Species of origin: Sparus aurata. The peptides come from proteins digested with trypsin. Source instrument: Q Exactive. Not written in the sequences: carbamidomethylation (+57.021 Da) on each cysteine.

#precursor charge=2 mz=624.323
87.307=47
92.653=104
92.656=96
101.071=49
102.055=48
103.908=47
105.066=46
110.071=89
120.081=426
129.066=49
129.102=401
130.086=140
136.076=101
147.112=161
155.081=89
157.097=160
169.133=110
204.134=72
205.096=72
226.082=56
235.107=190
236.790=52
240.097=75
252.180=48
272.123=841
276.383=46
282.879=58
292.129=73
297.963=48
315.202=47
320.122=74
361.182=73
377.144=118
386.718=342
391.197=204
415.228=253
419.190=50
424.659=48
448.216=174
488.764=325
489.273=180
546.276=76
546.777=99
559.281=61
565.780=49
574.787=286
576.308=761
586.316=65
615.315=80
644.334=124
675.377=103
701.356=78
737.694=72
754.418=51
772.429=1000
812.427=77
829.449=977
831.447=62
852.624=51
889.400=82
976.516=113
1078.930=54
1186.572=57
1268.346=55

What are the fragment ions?
m/z 147.112: y1 +K
m/z 489.273: y4 +GRE
m/z 576.308: y5 +S
m/z 675.377: y6 +V
m/z 772.429: y7 +P
m/z 386.718: y7 2+
m/z 829.449: y8 +G
m/z 415.228: y8 2+
m/z 976.516: y9 +F
m/z 488.764: y9 2+
m/z 546.276: y10 2+ +D
m/z 574.787: y11 2+ +G
m/z 157.097: b2 +VG
m/z 272.123: b3 +D
m/z 419.190: b4 +F
m/z 130.086: y1-NH3
m/z 559.281: y5-NH3
m/z 754.418: y7-H2O
m/z 812.427: y8-NH3
m/z 565.780: y11-H2O 2+
m/z 129.102: a2
m/z 391.197: a4
m/z 615.315: precursor-H2O 2+
m/z 155.081: int. GP
m/z 205.096: int. FG
m/z 320.122: int. GDF
m/z 377.144: int. GDFG
m/z 102.055: immonium E
m/z 120.081: immonium F
m/z 546.777: y10 2+ isotope

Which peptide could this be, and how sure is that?
VGDFGPVSGREK (0.99)

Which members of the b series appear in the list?
b2, b3 and b4.

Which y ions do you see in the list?
y1, y4, y5, y6, y7, y8, y9, y10 and y11.

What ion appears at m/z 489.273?
What appears at m/z 489.273 is y4, namely the last 4 residues (GREK), charge 1+.